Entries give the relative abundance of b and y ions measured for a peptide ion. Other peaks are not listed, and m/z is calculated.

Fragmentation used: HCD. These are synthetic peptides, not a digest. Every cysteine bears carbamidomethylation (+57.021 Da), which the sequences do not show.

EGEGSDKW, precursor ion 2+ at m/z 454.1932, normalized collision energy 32
187.071,77.6% [b2]
205.097,39.5% [y1]
268.129,11.8% [y4++]
333.192,65.8% [y2]
448.219,40.8% [y3]
535.251,48.7% [y4]
592.273,100.0% [y5]
703.289,29.0% [b7]
721.315,17.1% [y6]
778.337,23.7% [y7]

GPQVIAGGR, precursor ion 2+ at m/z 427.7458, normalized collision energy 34
155.081,25.0% [b2]
175.119,10.0% [y1]
232.140,2.0% [y2]
283.140,27.0% [b3]
289.162,19.0% [y3]
360.199,53.0% [y4]
382.208,10.0% [b4]
399.235,4.0% [y8++]
473.283,100.0% [y5]
572.352,76.0% [y6]
700.410,35.0% [y7]

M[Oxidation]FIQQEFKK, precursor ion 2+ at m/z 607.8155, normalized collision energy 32
147.113,35.0% [y1]
275.208,28.0% [y2]
295.111,74.0% [b2]
408.195,63.0% [b3]
422.276,30.0% [y3]
460.764,11.0% [y7++]
534.298,11.0% [y8++]
536.254,8.0% [b4]
551.319,20.0% [y4]
664.312,3.0% [b5]
679.377,33.0% [y5]
793.355,8.0% [b6]
807.436,81.0% [y6]
920.520,100.0% [y7]
940.423,3.0% [b7]
1067.588,24.0% [y8]

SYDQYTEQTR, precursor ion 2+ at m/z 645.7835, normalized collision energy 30
175.119,9.4% [y1]
251.103,43.8% [b2]
276.167,12.5% [y2]
366.130,26.6% [b3]
404.225,17.2% [y3]
463.222,1.6% [y7++]
494.188,9.4% [b4]
533.268,26.6% [y4]
634.315,96.9% [y5]
657.251,4.7% [b5]
797.379,100.0% [y6]
925.437,42.2% [y7]
1040.464,98.4% [y8]

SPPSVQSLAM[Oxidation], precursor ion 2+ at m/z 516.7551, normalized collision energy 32
166.053,100.0% [y1]
185.092,18.0% [b2]
237.090,63.0% [y2]
282.145,8.0% [b3]
350.174,2.0% [y3]
369.177,3.0% [b4]
437.206,5.0% [y4]
468.245,4.0% [b5]
565.265,3.0% [y5]
596.304,11.0% [b6]
683.336,11.0% [b7]
796.420,9.0% [b8]
848.418,5.0% [y8]
867.457,5.0% [b9]

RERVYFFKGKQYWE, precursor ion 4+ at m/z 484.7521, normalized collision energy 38
148.060,100.0% [y1]
221.630,23.0% [b3++]
271.164,5.0% [b4++]
286.151,9.0% [b2]
334.140,7.0% [y2]
352.696,26.0% [b5++]
395.217,7.0% [b9+++]
426.230,59.0% [b6++]
437.916,33.0% [b10+++]
442.252,2.0% [b3]
480.602,29.0% [b11+++]
499.764,46.0% [b7++]
534.956,33.0% [b12+++]
563.811,40.0% [b8++]
592.322,15.0% [b9++]
596.983,6.0% [b13+++]
656.370,34.0% [b10++]
704.384,3.0% [b5]
720.399,16.0% [b11++]
801.931,5.0% [b12++]
851.452,4.0% [b6]
938.473,2.0% [y7]
998.521,3.0% [b7]
1183.637,2.0% [b9]

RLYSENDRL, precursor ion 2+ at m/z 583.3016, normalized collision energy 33
132.102,10.0% [y1]
270.192,10.0% [b2]
288.203,100.0% [y2]
403.230,3.3% [y3]
433.256,23.3% [b3]
517.273,26.7% [y4]
517.754,60.0% [b8++]
520.288,16.7% [b4]
646.315,6.7% [y5]
649.330,43.3% [b5]
733.348,16.7% [y6]
763.373,20.0% [b6]
878.400,96.7% [b7]
896.411,56.7% [y7]
1009.495,30.0% [y8]

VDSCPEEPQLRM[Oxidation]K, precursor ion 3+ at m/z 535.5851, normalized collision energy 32
147.113,6.0% [y1]
215.103,29.0% [b2]
302.135,5.0% [b3]
394.726,9.0% [y6++]
450.249,9.0% [y3]
459.247,6.0% [y7++]
572.295,100.0% [y9++]
652.310,17.0% [y10++]
695.826,25.0% [y11++]
753.340,29.0% [y12++]
788.445,42.0% [y6]
917.487,10.0% [y7]
1046.530,5.0% [y8]
1143.583,26.0% [y9]

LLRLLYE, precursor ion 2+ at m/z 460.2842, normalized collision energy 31
148.060,47.0% [y1]
227.175,6.0% [b2]
311.124,32.0% [y2]
383.277,21.0% [b3]
496.361,34.0% [b4]
609.445,100.0% [b5]
693.393,29.0% [y5]
772.508,38.0% [b6]
806.477,30.0% [y6]

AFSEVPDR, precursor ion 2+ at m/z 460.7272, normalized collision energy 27
175.119,7.0% [y1]
219.113,24.0% [b2]
306.145,5.0% [b3]
351.674,2.0% [y6++]
387.199,38.0% [y3]
425.209,3.0% [y7++]
435.187,2.0% [b4]
486.267,26.0% [y4]
615.310,16.0% [y5]
702.342,100.0% [y6]
849.410,1.0% [y7]

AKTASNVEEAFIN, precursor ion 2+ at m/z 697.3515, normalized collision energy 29
133.061,75.0% [y1]
246.145,58.0% [y2]
393.213,6.0% [y3]
401.209,10.0% [b8++]
465.730,35.0% [b9++]
501.249,25.0% [b10++]
573.299,7.0% [b6]
574.783,6.0% [b11++]
672.367,20.0% [b7]
801.410,12.0% [b8]
930.453,21.0% [b9]
1001.490,90.0% [b10]
1148.558,100.0% [b11]
1261.642,10.0% [b12]

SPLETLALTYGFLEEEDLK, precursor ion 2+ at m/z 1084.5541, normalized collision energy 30
147.113,12.0% [y1]
185.092,29.0% [b2]
260.197,28.0% [y2]
298.176,45.0% [b3]
375.224,18.0% [y3]
427.219,59.0% [b4]
504.266,21.0% [y4]
528.266,48.0% [b5]
633.309,40.0% [y5]
641.350,34.0% [b6]
712.388,49.0% [b7]
762.352,33.0% [y6]
825.472,16.0% [b8]
875.436,29.0% [y7]
926.519,3.0% [b9]
1022.504,20.0% [y8]
1079.526,82.0% [y9]
1146.604,3.0% [b11]
1242.589,67.0% [y10]
1343.637,100.0% [y11]
1456.721,56.0% [y12]
1527.758,65.0% [y13]
1640.842,11.0% [y14]
1741.889,12.0% [y15]

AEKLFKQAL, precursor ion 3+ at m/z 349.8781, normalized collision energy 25
132.102,100.0% [y1]
201.087,50.0% [b2]
203.139,27.1% [y2]
303.684,2.1% [y5++]
329.182,10.4% [b3]
331.198,13.5% [y3]
359.218,9.4% [b6++]
423.248,31.2% [b7++]
424.274,81.2% [y7++]
442.266,50.0% [b4]
458.766,57.3% [b8++]
459.293,63.5% [y4]
488.795,92.7% [y8++]
589.334,52.1% [b5]
606.361,62.5% [y5]
717.429,32.3% [b6]
719.445,44.8% [y6]
845.488,11.5% [b7]

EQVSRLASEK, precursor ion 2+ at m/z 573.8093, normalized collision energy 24
147.113,54.0% [y1]
258.108,49.0% [b2]
276.155,11.0% [y2]
357.177,12.0% [b3]
363.187,49.0% [y3]
434.225,13.0% [y4]
509.288,55.0% [y9++]
547.309,9.0% [y5]
713.394,13.0% [b6]
784.431,42.0% [b7]
790.442,37.0% [y7]
871.463,31.0% [b8]
889.510,58.0% [y8]
1000.506,100.0% [b9]